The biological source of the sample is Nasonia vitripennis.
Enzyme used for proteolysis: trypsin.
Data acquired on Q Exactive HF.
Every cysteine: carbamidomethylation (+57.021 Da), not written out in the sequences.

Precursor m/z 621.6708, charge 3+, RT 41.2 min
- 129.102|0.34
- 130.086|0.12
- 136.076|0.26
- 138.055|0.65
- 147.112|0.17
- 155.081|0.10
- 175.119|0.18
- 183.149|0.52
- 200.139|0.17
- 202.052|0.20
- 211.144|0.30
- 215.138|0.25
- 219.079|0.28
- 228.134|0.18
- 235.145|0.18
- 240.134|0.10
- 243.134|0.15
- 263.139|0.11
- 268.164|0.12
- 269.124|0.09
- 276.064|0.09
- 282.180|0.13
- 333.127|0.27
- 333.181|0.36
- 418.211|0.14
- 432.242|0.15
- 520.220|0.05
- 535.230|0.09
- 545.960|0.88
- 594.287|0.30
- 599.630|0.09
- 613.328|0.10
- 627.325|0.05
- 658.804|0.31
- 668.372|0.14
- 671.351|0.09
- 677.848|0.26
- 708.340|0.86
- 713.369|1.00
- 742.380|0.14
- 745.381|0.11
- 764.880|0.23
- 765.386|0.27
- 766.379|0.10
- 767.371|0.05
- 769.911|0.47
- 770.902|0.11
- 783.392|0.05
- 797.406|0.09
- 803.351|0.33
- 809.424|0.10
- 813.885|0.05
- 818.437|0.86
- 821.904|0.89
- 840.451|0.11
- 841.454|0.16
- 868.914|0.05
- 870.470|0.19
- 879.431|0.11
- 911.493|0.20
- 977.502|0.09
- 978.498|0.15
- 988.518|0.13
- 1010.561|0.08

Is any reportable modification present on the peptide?
No, none to report.

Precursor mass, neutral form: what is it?
Result 1861.991 Da; calc: (m/z − 1.00728) × 3.

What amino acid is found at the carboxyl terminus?
Lysine [K].

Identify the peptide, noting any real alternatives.
GGLPLATENVKDHVVGEK
Assignment confidence: very high
Competing matches: -

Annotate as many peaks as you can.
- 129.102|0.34 [y1-H2O]
- 130.086|0.12 [y1-NH3]
- 136.076|0.26 [?]
- 138.055|0.65 [?]
- 147.112|0.17 [y1]
- 155.081|0.10 [?]
- 175.119|0.18 [?]
- 183.149|0.52 [?]
- 200.139|0.17 [a3]
- 202.052|0.20 [?]
- 211.144|0.30 [?]
- 215.138|0.25 [?]
- 219.079|0.28 [?]
- 228.134|0.18 [b3]
- 235.145|0.18 [?]
- 240.134|0.10 [?]
- 243.134|0.15 [?]
- 263.139|0.11 [?]
- 268.164|0.12 [internal GLP]
- 269.124|0.09 [?]
- 276.064|0.09 [?]
- 282.180|0.13 [internal PLA]
- 333.127|0.27 [?]
- 333.181|0.36 [?]
- 418.211|0.14 [?]
- 432.242|0.15 [y4]
- 520.220|0.05 [?]
- 535.230|0.09 [?]
- 545.960|0.88 [y15^3]
- 594.287|0.30 [?]
- 599.630|0.09 [?]
- 613.328|0.10 [?]
- 627.325|0.05 [y11^2]
- 658.804|0.31 [?]
- 668.372|0.14 [y6]
- 671.351|0.09 [?]
- 677.848|0.26 [y12^2]
- 708.340|0.86 [?]
- 713.369|1.00 [y13^2]
- 742.380|0.14 [?]
- 745.381|0.11 [?]
- 764.880|0.23 [?]
- 765.386|0.27 [y7-H2O]
- 766.379|0.10 [?]
- 767.371|0.05 [?]
- 769.911|0.47 [y14^2]
- 770.902|0.11 [?]
- 783.392|0.05 [y7]
- 797.406|0.09 [?]
- 803.351|0.33 [?]
- 809.424|0.10 [y15-H2O^2]
- 813.885|0.05 [?]
- 818.437|0.86 [y15^2]
- 821.904|0.89 [?]
- 840.451|0.11 [?]
- 841.454|0.16 [?]
- 868.914|0.05 [?]
- 870.470|0.19 [?]
- 879.431|0.11 [?]
- 911.493|0.20 [y8]
- 977.502|0.09 [?]
- 978.498|0.15 [?]
- 988.518|0.13 [?]
- 1010.561|0.08 [y9]